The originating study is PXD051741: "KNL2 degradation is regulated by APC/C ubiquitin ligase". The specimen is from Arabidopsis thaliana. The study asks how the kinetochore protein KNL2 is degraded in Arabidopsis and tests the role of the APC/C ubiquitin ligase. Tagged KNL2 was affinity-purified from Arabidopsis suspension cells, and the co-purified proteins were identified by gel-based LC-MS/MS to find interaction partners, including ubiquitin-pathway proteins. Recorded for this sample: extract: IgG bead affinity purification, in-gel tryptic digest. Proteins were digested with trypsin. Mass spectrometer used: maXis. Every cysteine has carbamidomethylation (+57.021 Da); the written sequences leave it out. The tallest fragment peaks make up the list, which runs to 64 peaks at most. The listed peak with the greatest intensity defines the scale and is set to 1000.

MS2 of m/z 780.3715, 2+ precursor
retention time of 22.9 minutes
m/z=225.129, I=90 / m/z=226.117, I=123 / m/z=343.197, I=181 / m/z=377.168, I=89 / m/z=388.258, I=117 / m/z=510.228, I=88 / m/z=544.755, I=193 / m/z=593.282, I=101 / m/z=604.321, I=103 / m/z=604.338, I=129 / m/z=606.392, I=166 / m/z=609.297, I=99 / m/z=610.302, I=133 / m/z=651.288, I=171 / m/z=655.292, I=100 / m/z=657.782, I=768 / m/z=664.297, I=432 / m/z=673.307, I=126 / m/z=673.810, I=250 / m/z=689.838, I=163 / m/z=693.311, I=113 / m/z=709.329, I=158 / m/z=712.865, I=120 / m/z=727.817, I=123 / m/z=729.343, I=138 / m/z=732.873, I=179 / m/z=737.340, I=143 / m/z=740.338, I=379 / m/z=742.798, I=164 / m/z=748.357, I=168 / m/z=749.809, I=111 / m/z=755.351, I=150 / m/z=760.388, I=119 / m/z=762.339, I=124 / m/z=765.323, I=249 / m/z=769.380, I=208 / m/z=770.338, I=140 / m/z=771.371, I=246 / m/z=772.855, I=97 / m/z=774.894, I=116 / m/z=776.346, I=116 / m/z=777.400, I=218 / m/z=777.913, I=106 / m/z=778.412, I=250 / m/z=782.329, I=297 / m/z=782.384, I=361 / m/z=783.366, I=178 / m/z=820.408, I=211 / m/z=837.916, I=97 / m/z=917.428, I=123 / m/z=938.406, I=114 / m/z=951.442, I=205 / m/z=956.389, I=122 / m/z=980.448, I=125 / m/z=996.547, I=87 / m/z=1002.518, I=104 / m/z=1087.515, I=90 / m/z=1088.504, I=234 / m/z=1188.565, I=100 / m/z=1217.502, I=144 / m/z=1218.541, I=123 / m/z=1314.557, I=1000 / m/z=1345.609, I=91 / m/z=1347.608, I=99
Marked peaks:
* 388.258 = y3 +QLK
* 604.338 = y5 +SE
* 820.408 = y7 +SE
* 951.442 = y8 +M
* 1088.504 = y9 +H
* 544.755 = y9^2
* 1345.609 = y11 +QE
* 673.307 = y11^2
* 343.197 = b3 +TIQ
* 609.297 = b5 +EH
* 740.338 = b6 +M
* 664.297 = y11-H2O^2
* 938.406 = b8-H2O
* 771.371 = precursor-H2O^2
Rank 1: TIQEHMSESEQLK
Confidence: secure
Theoretical neutral mass: 1558.7297 Da
Precursor error: -0.8 ppm
Matched intensity: 24%
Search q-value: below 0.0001
Measured neutral mass: 1558.728 Da
Order not fixed by the main ion series: T1-I2, S7-E8, S9-E10, Q11-K13
Probably mixed in: NKPGGFSSMGSMGSGR (2+, m/z 778.85): y7 651.288, y8 782.329, y10 956.389, y13 1217.502, y14 1314.557